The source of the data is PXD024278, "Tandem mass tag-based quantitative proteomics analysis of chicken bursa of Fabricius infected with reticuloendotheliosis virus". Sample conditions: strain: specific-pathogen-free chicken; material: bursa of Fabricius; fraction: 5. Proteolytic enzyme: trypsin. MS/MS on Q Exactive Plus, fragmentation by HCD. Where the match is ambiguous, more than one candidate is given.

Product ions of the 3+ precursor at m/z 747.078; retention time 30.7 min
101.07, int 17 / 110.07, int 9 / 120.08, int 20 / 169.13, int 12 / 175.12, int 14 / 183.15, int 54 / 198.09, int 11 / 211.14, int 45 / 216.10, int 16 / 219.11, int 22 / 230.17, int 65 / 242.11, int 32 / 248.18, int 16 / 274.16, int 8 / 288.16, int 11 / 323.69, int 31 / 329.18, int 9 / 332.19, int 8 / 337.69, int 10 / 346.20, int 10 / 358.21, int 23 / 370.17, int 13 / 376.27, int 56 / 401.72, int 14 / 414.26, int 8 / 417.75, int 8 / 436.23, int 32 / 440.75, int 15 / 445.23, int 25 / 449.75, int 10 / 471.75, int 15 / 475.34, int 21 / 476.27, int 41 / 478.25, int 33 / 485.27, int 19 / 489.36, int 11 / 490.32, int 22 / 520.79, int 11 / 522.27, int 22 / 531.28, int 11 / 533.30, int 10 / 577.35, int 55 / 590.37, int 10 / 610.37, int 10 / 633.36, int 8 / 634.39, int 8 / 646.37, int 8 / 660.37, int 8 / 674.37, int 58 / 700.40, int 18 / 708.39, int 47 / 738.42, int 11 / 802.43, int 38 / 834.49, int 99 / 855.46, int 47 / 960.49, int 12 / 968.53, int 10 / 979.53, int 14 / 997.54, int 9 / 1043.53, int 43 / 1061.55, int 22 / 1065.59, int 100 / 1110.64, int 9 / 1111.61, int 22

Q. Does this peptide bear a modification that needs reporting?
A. Yes: a TMT 6/10/11-plex tag on the N-terminus, oxidation on M1 and a TMT 6/10/11-plex tag on K16.

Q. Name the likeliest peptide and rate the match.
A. [TMT6plex]-M[Oxidation]TPVQSATIPLFMSNK[TMT6plex], probability 99%

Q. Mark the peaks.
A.
  101.07 Q immonium
  120.08 F immonium
  183.15 int(IP-CO)
  198.09 int(QS-H2O)
  211.14 int(IP)
  216.10 int(QS)
  230.17 cleaved tag
  358.21 int(PLF)
  376.27 y(1)
  414.26 b(2)-CH4SO
  478.25 b(2)
  490.32 y(2)
  533.30 y(7)(2+)
  577.35 y(3)
  610.37 b(4)-CH4SO
  674.37 b(4)
  708.39 y(4)
  802.43 b(5)
  855.46 y(5)
  960.49 b(7)
  968.53 y(6)
  1043.53 b(8)-H2O
  1061.55 b(8)
  1065.59 y(7)

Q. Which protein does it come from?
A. ATP-dependent RNA helicase DDX55 (DDX55, Q5ZLN8), residues 32 to 47.

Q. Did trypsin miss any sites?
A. No missed sites.

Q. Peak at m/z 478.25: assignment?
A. mz=478.25; ion=b(2); description=the first 2 residues (MT), charge 1+